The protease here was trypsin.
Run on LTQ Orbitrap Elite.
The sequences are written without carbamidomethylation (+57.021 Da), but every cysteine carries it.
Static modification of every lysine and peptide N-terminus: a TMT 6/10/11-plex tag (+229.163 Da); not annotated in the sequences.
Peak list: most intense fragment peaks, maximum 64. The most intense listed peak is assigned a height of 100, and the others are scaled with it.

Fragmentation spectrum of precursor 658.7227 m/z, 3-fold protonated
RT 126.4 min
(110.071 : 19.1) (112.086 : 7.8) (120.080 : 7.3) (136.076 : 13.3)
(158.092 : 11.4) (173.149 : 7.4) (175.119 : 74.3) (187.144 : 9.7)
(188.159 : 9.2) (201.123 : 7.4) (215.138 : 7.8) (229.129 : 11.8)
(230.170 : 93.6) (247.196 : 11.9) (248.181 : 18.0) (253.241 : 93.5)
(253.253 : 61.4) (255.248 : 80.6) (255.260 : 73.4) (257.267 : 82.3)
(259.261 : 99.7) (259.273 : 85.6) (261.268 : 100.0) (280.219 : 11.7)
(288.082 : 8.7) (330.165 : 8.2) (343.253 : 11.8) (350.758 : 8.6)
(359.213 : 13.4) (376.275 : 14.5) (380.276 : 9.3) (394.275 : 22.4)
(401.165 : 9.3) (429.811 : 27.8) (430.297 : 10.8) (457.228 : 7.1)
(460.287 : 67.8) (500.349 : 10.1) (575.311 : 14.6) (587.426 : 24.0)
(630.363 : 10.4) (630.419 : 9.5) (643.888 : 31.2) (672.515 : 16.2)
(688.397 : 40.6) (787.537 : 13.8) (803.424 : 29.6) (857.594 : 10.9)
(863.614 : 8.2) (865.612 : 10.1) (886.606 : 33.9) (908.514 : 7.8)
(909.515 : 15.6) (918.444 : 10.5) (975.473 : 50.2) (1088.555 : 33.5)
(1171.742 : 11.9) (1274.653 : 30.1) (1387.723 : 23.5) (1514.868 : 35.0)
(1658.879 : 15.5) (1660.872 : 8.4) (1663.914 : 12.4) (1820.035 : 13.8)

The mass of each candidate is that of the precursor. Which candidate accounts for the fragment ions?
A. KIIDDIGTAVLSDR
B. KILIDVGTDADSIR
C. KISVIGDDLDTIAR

The answer is C.

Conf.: 0.99
Assignments: 175.119 (y1) | 460.287 (y4) | 575.311 (y5) | 688.397 (y6) | 803.424 (y7) | 918.444 (y8) | 975.473 (y9) | 1088.555 (y10) | 1274.653 (y12) | 1387.723 (y13) | 587.426 (b1) | 350.758 (b2 2+) | 787.537 (b3) | 394.275 (b3 2+) | 886.606 (b4) | 500.349 (b5 2+) | 1171.742 (b7) | 643.888 (b8 2+) | 1514.868 (b10) | 158.092 (y1-NH3) | 229.129 (y2-NH3) | 672.515 (a2) | 288.082 (internal-GDD) | 330.165 (internal-LDT) | 401.165 (internal-IGDD) | 112.086 (imm. R-NH3) | 230.170 (whole tag)